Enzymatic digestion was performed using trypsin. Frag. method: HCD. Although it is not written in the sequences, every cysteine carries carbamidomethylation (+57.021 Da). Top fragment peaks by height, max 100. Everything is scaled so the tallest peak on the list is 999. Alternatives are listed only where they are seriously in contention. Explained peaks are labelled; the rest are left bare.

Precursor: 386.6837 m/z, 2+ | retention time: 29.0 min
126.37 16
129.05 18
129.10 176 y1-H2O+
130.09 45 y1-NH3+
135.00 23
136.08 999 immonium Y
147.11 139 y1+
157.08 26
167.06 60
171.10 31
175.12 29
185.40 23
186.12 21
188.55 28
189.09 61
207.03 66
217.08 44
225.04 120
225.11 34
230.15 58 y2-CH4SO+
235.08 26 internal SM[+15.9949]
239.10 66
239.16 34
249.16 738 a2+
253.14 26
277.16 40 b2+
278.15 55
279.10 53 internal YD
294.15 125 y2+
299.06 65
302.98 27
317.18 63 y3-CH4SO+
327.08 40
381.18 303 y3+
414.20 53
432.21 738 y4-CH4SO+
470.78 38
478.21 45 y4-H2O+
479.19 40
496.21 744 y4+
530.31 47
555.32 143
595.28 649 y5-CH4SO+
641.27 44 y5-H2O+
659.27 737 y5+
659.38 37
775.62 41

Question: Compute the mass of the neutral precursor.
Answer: Applying (m/z − 1.00728) × 2 yields 771.353 Da.

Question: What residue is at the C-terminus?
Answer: Lysine [K].

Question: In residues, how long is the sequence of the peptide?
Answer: Peptide length = 6 residues.

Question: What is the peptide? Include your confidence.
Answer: LYDSM[+15.9949]K (99%)

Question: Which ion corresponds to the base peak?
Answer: m/z 136.08 = immonium Y; the immonium ion of tyrosine.

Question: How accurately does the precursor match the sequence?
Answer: +7.2 ppm, based on a calculated m/z of 386.6809.